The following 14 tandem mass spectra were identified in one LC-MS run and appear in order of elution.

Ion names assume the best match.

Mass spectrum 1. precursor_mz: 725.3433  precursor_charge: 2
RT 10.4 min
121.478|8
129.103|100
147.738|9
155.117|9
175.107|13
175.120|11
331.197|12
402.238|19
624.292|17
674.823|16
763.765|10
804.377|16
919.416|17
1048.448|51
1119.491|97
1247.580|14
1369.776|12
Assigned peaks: 1119.491 is y9, 1048.448 is y8, 402.238 is b4, 919.416 is y7, 624.292 is y10(2+), 804.377 is y6, 674.823 is y11(2+), 1247.580 is y10, 175.107 is a2, 331.197 is b3, 175.120 is y1
Candidate: TTKAEDENEKER
Probability correct: 0.99
Modified residues: none | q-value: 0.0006 | Taxon: Mus musculus | Measured neutral mass: 1448.672 Da | Order not fixed by the main ion series: E7-E11

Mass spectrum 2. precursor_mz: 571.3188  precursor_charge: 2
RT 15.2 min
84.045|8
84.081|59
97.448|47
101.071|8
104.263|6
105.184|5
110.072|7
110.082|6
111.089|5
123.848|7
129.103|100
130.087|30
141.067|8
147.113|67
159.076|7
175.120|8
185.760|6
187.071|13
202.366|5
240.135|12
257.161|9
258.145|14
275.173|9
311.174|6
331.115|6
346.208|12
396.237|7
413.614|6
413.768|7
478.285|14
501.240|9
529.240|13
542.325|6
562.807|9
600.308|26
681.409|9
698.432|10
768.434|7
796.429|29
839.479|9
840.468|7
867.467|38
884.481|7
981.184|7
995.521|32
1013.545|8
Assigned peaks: 129.103 is y1-H2O, 147.113 is y1, 84.081 is imm. K-NH3, 867.467 is b8, 995.521 is b9, 130.087 is y1-NH3, 796.429 is b7, 600.308 is b5, 258.145 is y2-NH3, 478.285 is y8(2+), 187.071 is b2, 346.208 is y3, 698.432 is y6, 681.409 is y6-NH3, 275.173 is y2, 257.161 is y2-H2O, 562.807 is prec-NH3(2+), 101.071 is imm. Q, 84.045 is imm. E-H2O, 413.768 is y7(2+), 768.434 is a7, 159.076 is a2, 542.325 is y5
Candidate: ADEKRPVAQK
Probability correct: 0.99
Modified residues: none | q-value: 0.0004 | Taxon: Mus musculus | Measured neutral mass: 1140.623 Da | Order not fixed by the main ion series: A1-D2, P6-V7

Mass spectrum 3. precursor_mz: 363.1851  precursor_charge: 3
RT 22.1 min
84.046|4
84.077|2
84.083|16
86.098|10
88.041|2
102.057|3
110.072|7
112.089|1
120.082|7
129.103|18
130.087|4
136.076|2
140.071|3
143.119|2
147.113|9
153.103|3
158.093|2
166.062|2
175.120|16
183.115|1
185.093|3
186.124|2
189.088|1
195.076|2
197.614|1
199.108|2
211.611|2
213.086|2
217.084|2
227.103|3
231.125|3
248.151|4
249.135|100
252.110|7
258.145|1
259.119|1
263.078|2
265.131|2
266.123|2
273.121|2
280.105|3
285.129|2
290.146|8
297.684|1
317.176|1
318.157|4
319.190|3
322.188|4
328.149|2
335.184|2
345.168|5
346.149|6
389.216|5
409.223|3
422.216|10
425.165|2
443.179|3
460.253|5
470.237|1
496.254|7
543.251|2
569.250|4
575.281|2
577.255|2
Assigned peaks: 175.120 is y1, 290.146 is y2, 389.216 is y3, 460.253 is y4, 102.057 is imm. E, 186.124 is b2, 158.093 is y1-NH3, 575.281 is y5, 273.121 is y2-NH3, 112.089 is imm. R-NH3
Candidate: GKPETDAVDR
Probability correct: 0.90
Modified residues: none | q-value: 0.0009 | Taxon: Mus musculus | Measured neutral mass: 1086.533 Da | Order not fixed by the main ion series: G1-K2, P3-T5

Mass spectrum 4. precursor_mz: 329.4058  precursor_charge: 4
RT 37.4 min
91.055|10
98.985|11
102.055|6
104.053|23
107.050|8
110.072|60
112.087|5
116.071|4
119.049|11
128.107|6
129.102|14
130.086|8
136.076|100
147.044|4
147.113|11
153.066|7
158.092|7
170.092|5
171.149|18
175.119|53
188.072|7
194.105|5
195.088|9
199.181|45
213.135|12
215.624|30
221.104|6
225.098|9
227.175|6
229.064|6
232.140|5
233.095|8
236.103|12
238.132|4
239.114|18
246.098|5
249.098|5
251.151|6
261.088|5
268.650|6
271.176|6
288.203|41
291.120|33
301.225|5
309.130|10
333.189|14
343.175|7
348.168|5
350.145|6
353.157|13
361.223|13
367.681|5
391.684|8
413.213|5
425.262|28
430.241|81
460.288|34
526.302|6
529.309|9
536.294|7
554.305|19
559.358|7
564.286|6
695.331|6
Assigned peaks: 136.076 is imm. Y, 110.072 is imm. H, 175.119 is y1, 288.203 is y2, 425.262 is y3, 104.053 is imm. M, 554.305 is y4, 239.114 is b2, 353.157 is b3, 213.135 is y3(2+), 391.684 is y6-NH3(2+), 233.095 is ME-CO internal, 158.092 is y1-NH3, 343.175 is y5(2+), 536.294 is y4-H2O, 268.650 is y4-H2O(2+), 271.176 is y2-NH3, 251.151 is HI internal, 102.055 is imm. E, 221.104 is b2-H2O, 261.088 is ME internal, 112.087 is imm. R-NH3
Candidate: HTNYNMEHIR
Probability correct: 0.99
Modified residues: none | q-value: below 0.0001 | Taxon: Mus musculus | Measured neutral mass: 1313.594 Da | Order not fixed by the main ion series: H1-T2, Y4-N5

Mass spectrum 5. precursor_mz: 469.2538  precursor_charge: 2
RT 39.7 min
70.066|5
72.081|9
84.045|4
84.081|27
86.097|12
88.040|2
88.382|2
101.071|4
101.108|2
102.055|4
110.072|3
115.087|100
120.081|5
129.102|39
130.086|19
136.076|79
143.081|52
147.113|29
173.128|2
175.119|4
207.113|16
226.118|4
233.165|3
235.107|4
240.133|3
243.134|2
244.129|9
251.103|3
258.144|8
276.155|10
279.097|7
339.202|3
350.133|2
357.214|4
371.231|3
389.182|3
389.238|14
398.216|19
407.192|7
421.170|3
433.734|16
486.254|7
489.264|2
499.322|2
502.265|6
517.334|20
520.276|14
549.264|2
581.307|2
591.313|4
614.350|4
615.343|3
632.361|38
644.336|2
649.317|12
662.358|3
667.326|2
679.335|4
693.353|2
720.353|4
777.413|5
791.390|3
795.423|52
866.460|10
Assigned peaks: 136.076 is imm. Y, 129.102 is y1-H2O, 147.113 is y1, 84.081 is imm. K-NH3, 130.086 is y1-NH3, 389.238 is y3, 86.097 is imm. L/I, 276.155 is y2, 72.081 is imm. V, 258.144 is y2-H2O, 84.045 is imm. E-H2O, 102.055 is imm. E, 101.071 is a1, 371.231 is y3-H2O, 791.390 is b7, 662.358 is b6, 644.336 is b6-H2O, 549.264 is b5, 101.108 is imm. K
Candidate: QYVSAIEK
Probability correct: 0.90
Modified residues: none | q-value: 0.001 | Taxon: Mus musculus | Measured neutral mass: 936.493 Da | Order not fixed by the main ion series: Q1-A5

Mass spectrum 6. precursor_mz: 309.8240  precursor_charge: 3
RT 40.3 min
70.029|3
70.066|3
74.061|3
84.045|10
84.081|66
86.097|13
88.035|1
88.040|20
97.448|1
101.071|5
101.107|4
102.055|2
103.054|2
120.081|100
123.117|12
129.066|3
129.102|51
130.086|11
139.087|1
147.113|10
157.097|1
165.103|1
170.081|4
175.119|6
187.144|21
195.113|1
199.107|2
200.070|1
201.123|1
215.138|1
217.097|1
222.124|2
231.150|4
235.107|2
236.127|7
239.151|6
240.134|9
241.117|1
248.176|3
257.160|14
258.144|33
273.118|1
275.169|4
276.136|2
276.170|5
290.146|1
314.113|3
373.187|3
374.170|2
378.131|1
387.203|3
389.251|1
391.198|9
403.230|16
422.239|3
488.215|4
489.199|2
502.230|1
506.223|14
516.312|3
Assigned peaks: 120.081 is imm. F, 84.081 is imm. K-NH3, 129.102 is y1-H2O, 258.144 is y2-NH3, 88.040 is imm. D, 506.223 is b4, 257.160 is y2-H2O, 130.086 is y1-NH3, 147.113 is y1, 84.045 is imm. Q-NH3, 391.198 is b3, 276.170 is b2, 101.071 is imm. Q, 101.107 is a1, 275.169 is y2, 488.215 is b4-H2O, 373.187 is b3-H2O, 74.061 is y1(2+), 422.239 is y3, 248.176 is a2, 489.199 is b4-NH3, 374.170 is b3-NH3, 378.131 is FDD internal
Candidate: KFDDFQK
Probability correct: 0.99
Modified residues: none | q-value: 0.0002 | Taxon: Mus musculus | Measured neutral mass: 926.450 Da | Order not fixed by the main ion series: K1-F2

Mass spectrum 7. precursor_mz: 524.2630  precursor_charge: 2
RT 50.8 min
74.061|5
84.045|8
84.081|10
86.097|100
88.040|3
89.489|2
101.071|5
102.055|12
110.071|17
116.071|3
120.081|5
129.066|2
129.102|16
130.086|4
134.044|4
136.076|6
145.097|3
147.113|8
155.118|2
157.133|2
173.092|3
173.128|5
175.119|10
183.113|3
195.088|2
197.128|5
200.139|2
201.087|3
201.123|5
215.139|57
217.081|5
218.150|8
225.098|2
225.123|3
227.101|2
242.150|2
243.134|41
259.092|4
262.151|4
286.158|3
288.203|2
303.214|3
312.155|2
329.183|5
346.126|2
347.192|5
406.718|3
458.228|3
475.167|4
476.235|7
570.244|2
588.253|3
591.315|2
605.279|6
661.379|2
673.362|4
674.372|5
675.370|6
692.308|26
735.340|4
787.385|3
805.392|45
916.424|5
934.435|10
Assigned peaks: 86.097 is imm. L/I, 215.139 is b2, 129.102 is y1-H2O, 102.055 is imm. E, 84.081 is imm. K-NH3, 934.435 is y8, 147.113 is y1, 218.150 is y2, 84.045 is imm. E-H2O, 476.235 is y4, 605.279 is y5, 347.192 is y3, 197.128 is b2-H2O, 201.123 is y2-NH3, 74.061 is imm. T, 329.183 is y3-H2O, 916.424 is y8-H2O, 130.086 is y1-NH3, 259.092 is EE internal, 201.087 is EA internal, 173.092 is EA-CO internal, 458.228 is y4-H2O, 588.253 is y5-NH3, 200.139 is y2-H2O
Candidate: LTVEEEEAK
Probability correct: 0.99
Modified residues: none | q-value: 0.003 | Taxon: Mus musculus | Measured neutral mass: 1046.511 Da | Order not fixed by the main ion series: V3-E4

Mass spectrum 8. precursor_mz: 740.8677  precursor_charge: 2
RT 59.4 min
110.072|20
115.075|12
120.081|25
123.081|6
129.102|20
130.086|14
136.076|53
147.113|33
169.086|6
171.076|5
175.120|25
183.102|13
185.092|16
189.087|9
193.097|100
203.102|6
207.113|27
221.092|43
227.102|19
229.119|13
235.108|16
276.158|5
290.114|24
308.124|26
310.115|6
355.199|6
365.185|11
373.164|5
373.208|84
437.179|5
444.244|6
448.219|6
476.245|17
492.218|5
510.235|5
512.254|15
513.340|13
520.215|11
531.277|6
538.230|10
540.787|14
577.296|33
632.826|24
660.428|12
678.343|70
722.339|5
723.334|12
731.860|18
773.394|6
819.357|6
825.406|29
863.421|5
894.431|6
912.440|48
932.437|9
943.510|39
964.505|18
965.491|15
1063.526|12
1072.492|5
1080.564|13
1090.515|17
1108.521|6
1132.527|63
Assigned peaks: 373.208 is y3, 943.510 is y9, 147.113 is y1, 632.826 is y12(2+), 110.072 is imm. H, 129.102 is y1-H2O, 731.860 is prec-H2O(2+), 1090.515 is b11-H2O, 540.787 is y10(2+), 130.086 is y1-NH3, 1080.564 is y10, 1063.526 is y10-NH3, 520.215 is b5-H2O, 538.230 is b5, 189.087 is a2, 932.437 is b9-H2O, 773.394 is y7, 1108.521 is b11, 531.277 is y5, 819.357 is b8-H2O, 444.244 is y4, 355.199 is y3-H2O, 276.158 is y2, 510.235 is b10-H2O(2+)
Candidate: ESPSHGLELSAPEK
Probability correct: 0.99
Modified residues: none | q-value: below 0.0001 | Taxon: Mus musculus | Measured neutral mass: 1479.721 Da | Order not fixed by the main ion series: E1-S2, P3-S4, G6-L7, E8-L9

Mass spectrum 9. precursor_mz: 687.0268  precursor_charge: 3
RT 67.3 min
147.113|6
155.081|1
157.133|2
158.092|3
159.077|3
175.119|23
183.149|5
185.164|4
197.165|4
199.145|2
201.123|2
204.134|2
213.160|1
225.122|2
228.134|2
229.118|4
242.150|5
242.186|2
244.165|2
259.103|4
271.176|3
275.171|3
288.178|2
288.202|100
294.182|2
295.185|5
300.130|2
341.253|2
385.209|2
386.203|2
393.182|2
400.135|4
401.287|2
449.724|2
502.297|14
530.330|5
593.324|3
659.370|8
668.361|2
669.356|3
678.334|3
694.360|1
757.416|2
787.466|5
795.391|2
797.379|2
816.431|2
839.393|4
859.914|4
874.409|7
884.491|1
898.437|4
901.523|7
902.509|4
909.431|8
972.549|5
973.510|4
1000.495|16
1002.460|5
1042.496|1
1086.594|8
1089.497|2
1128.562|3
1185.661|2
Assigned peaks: 288.202 is y2, 175.119 is y1, 1086.594 is y9, 659.370 is y5, 874.409 is b8, 972.549 is y8, 530.330 is y4, 787.466 is y6, 229.118 is VE internal, 185.164 is LV-CO internal, 859.914 is y15(2+), 271.176 is y2-NH3, 158.092 is y1-NH3, 593.324 is y10(2+), 201.123 is VE-CO internal, 242.186 is b2, 401.287 is y3, 341.253 is b3, 795.391 is y14(2+), 300.130 is NAN internal, 1185.661 is y10, 213.160 is LV internal, 694.360 is y12(2+), 884.491 is y7-NH3
Candidate: KLVESDSDVNANKEELLR
Probability correct: 0.99
Modified residues: none | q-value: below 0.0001 | Taxon: Mus musculus | Measured neutral mass: 2058.059 Da | Order not fixed by the main ion series: K1-L2, S5-D6, S7-D8, A11-N12

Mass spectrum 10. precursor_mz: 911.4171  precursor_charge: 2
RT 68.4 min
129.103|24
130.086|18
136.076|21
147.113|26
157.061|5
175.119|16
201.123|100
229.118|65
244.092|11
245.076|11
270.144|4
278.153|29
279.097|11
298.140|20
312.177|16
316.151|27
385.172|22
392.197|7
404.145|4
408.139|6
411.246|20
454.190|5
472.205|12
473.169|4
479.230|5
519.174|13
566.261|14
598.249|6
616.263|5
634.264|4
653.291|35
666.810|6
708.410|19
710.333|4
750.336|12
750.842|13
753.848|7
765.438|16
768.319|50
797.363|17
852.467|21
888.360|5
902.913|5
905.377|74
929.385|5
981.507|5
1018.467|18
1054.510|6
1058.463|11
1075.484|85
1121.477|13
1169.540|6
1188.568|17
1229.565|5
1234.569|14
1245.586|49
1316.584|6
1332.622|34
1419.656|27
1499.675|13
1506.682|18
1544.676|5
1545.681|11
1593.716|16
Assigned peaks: 201.123 is a2, 1075.484 is y10, 905.377 is y8, 229.118 is b2, 768.319 is y7, 1245.586 is y12, 653.291 is y6, 1332.622 is y13, 278.153 is y2, 1419.656 is y14, 316.151 is b3, 147.113 is y1, 129.103 is y1-H2O, 385.172 is b4-H2O, 298.140 is b3-H2O, 1506.682 is y15, 1018.467 is y9, 130.086 is y1-NH3, 797.363 is y16(2+), 1188.568 is y11, 1593.716 is y16, 566.261 is y5, 472.205 is b5-H2O, 1058.463 is y10-NH3, 392.197 is y3, 753.848 is y15(2+), 666.810 is y13(2+), 1054.510 is b11, 1169.540 is b12, 1544.676 is b16, 616.263 is b7-H2O, 902.913 is prec-NH3(2+), 888.360 is y8-NH3, 479.230 is y4, 634.264 is b7, 710.333 is y14(2+)
Candidate: DLSSSSGLGLHDSSSNMK
Probability correct: 0.99
Modified residues: none | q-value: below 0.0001 | Taxon: Mus musculus | Measured neutral mass: 1820.820 Da | Order not fixed by the main ion series: D1-L2

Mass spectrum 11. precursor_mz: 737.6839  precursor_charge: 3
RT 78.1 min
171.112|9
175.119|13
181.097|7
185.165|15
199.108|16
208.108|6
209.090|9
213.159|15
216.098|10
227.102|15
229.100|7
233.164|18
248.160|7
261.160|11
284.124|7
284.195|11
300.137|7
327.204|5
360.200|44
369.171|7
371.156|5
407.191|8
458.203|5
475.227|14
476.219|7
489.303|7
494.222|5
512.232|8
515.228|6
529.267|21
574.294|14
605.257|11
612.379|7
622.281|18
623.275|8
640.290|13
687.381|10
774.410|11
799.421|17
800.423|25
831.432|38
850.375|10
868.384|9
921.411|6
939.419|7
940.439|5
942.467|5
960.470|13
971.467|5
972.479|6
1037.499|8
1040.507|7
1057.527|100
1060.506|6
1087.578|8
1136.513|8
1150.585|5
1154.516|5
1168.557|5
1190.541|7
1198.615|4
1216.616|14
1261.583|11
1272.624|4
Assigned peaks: 1057.527 is y10, 360.200 is y3, 831.432 is y8, 529.267 is y10(2+), 622.281 is b6-H2O, 199.108 is PT internal, 213.159 is LV internal, 227.102 is EP internal, 185.165 is LV-CO internal, 574.294 is y5, 475.227 is y4, 640.290 is b6, 960.470 is y9, 175.119 is y1, 774.410 is y7, 687.381 is y6, 216.098 is SQ internal, 850.375 is b8-H2O, 171.112 is PT-CO internal, 868.384 is b8, 209.090 is b2-NH3, 512.232 is PPTSE internal, 623.275 is b6-NH3, 1136.513 is b11-H2O, 407.191 is b4-NH3, 1040.507 is y10-NH3, 284.124 is PEG internal, 181.097 is PT-H2O internal, 939.419 is b9, 300.137 is PMA internal, 229.100 is PM internal, 921.411 is b9-H2O, 208.108 is b2-H2O, 515.228 is PMASQ internal, 371.156 is PEGS internal, 458.203 is y4-NH3, 1154.516 is b11, 494.222 is b5-NH3, 1168.557 is y11-NH3, 942.467 is y9-H2O, 1272.624 is y12
Candidate: QPPTSEPMASQPEGSLVDGQR
Probability correct: 0.99
Modified residues: none | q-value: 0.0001 | Taxon: Mus musculus | Measured neutral mass: 2210.030 Da | Order not fixed by the main ion series: Q1-E6, P7-M8, S10-Q11, G19-Q20

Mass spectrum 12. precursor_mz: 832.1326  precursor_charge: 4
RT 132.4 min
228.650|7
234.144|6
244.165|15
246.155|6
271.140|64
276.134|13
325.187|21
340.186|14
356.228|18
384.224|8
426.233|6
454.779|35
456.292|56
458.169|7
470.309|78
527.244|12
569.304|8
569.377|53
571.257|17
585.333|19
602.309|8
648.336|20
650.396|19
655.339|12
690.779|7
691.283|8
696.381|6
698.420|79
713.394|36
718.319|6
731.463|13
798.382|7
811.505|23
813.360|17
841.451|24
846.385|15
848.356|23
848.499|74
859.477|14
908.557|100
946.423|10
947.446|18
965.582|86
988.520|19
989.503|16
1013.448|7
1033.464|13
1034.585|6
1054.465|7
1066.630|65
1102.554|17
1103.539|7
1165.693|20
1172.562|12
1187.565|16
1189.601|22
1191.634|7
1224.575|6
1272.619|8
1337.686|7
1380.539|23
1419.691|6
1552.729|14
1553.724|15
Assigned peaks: 456.292 is y4, 713.394 is y6, 841.451 is y7, 848.356 is b15(2+), 1380.539 is b12, 1189.601 is y10, 585.333 is y5, 988.520 is y8, 1102.554 is y9, 340.186 is EPI internal, 1172.562 is y10-NH3, 691.283 is b12(2+) iso1, 690.779 is b12(2+), 228.650 is y4(2+), 246.155 is y2
Candidate: [Gln->pyro-Glu]-QRDHGEVGMEEEPFALGAEASNFQQEPIAR
Probability correct: 0.90
Modified residues: cyclisation to pyroglutamate on the N-terminus | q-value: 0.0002 | Taxon: Mus musculus | Measured neutral mass: 3324.501 Da | Order not fixed by the main ion series: Q1-E12, P13-A15, L16-A20, P27-I28, A29-R30

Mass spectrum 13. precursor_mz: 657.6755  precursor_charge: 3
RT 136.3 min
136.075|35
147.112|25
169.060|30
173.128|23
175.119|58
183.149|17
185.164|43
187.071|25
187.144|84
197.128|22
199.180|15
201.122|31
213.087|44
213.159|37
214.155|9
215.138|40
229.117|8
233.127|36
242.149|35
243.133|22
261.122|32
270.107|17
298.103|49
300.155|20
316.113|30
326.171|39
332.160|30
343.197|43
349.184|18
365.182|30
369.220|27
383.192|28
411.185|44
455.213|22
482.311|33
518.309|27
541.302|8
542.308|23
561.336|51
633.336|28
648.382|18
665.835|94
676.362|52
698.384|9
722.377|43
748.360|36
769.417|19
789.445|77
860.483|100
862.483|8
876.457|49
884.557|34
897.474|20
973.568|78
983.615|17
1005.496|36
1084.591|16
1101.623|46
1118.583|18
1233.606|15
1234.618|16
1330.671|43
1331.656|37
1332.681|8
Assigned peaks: 665.835 is y11(2+), 175.119 is y1, 876.457 is y7, 298.103 is b3-H2O, 411.185 is b4-H2O, 722.377 is y12(2+), 1330.671 is y11, 326.171 is LPD internal, 748.360 is y6, 1005.496 is y8, 316.113 is b3, 169.060 is b2-H2O, 633.336 is y5, 518.309 is y4, 187.071 is b2, 455.213 is PDLE internal, 300.155 is GEL internal, 1118.583 is y9, 1234.618 is y10 iso1, 1233.606 is y10
Candidate: EGELVLPDLEKDDMIVR
Probability correct: 0.99
Modified residues: none | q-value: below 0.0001 | Taxon: Mus musculus | Measured neutral mass: 1970.005 Da | Order not fixed by the main ion series: E1-G2, L4-V5, M14-V16

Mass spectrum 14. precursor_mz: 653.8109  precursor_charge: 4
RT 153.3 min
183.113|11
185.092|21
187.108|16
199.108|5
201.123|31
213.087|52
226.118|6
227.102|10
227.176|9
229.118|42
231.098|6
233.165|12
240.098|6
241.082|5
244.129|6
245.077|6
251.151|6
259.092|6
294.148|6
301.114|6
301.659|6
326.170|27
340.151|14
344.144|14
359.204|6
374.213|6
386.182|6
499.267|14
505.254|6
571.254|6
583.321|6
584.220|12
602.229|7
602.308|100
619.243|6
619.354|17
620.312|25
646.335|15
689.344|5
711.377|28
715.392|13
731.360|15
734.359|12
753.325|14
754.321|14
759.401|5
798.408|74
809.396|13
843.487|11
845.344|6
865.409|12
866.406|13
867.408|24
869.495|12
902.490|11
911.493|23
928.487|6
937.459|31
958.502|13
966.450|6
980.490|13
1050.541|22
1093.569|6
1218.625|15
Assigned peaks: 602.308 is y5, 731.360 is y12(2+), 344.144 is VED internal, 340.151 is b3-H2O, 958.502 is y8, 715.392 is y6, 584.220 is b5-H2O, 843.487 is y7, 602.229 is b5, 301.659 is y5(2+), 259.092 is b2, 505.254 is y4, 374.213 is y3, 231.098 is a2, 241.082 is b2-H2O
Candidate: EEVEDVSSYLC[Carbamidomethyl]TELDKIPMAQR
Probability correct: 0.90
Modified residues: carbamidomethylation on C11 | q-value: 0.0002 | Taxon: Mus musculus | Measured neutral mass: 2611.214 Da | Order not fixed by the main ion series: V3-D5, V6-L10, C11-L14, A20-R22

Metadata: Source species: Mus musculus. The study asks whether activated Gαo directly binds effector proteins in the brain. Gαo complexes were immunopurified from mouse brain lysates pretreated with GDP or GTPγS, with control IgG immunoprecipitations as negative controls, in triplicate, and analysed by LC-MS/MS to find proteins enriched with active Gαo. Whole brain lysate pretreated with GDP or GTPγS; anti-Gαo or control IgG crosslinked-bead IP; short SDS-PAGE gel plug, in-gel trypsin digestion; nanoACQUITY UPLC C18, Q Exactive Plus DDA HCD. Sample details: material: whole brain lysate immunoprecipitate; treatment: anti-Gαo IP, GTPγS; dose: 100 µM nucleotide; extract: gel plug in-gel tryptic digest. Cleaved with trypsin. The peptide ions were fragmented by HCD; the mass spectrometer was Q Exactive Plus.